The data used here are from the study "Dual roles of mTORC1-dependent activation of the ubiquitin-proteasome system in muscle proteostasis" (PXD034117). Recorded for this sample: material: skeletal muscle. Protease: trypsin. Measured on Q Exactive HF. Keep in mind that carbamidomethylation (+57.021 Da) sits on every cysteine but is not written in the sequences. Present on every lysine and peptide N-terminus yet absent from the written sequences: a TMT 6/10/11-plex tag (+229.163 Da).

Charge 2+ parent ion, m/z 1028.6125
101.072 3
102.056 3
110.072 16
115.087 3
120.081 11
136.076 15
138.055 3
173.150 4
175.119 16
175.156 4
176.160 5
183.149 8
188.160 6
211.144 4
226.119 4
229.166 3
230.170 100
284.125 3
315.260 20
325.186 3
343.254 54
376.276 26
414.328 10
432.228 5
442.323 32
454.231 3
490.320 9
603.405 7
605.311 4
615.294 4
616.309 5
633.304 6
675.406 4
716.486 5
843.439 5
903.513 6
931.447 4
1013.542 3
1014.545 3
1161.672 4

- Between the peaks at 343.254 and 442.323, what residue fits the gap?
  The interval measures 99.069 and matches valine (V), residue mass 99.068.

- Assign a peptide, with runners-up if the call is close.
  LVPINEGGTTELLNK 0.99

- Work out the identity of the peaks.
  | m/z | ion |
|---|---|
| 102.06 | immonium E |
| 230.17 | intact tag |
| 315.26 | a1 |
| 325.19 | internal PIN |
| 343.25 | b1 |
| 376.28 | y1 |
| 414.33 | a2 |
| 442.32 | b2 |
| 454.23 | internal PINE |
| 490.32 | y2 |
| 603.41 | y3 |
| 716.49 | y4 |
| 1161.67 | y9 |

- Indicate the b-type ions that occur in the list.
  b1 and b2.